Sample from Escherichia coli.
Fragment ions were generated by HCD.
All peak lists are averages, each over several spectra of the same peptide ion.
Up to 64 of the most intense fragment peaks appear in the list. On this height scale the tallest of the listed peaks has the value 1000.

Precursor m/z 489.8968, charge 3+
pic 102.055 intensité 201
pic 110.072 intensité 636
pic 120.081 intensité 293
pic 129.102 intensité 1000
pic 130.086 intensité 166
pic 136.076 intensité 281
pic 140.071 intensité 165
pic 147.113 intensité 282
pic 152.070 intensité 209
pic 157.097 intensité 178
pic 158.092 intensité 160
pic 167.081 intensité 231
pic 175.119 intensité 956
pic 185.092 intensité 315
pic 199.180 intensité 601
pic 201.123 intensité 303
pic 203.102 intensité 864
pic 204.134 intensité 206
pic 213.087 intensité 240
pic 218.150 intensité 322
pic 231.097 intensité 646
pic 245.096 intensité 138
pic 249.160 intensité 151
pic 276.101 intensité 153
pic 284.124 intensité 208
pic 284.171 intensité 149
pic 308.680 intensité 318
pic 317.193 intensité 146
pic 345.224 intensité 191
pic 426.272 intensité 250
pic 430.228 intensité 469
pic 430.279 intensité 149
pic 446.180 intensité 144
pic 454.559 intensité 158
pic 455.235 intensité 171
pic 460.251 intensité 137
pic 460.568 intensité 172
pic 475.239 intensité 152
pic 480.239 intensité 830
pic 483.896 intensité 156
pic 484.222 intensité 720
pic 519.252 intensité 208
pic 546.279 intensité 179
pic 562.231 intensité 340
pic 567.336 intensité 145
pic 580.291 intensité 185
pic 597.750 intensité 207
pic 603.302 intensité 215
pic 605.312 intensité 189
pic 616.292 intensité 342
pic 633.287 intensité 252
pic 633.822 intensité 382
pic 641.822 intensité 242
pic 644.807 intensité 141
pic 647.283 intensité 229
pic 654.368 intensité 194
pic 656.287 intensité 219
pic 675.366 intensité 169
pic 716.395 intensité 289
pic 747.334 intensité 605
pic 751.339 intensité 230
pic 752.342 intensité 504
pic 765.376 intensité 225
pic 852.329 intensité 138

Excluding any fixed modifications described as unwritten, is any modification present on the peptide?
Yes, namely carbamidomethylation on C3.

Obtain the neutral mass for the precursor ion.
1466.669 Da, from (m/z − 1.00728) × 3.

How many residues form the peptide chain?
A total of 12 residues.

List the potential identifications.
REC[+57.0215]FSGDRDAVR (prob. 99%)

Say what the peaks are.
y1 = 175.119; y3 = 345.224; y4 = 460.251; y5^2+ = 308.680; y11^2+ = 656.287; b3 = 446.180; b7 = 852.329; b9^2+ = 562.231; b10^2+ = 597.750; b11^2+ = 647.283; y1-NH3 = 158.092; p-H2O^3+ = 483.896; p-NH3^3+ = 484.222; imm. E = 102.055; imm. F = 120.081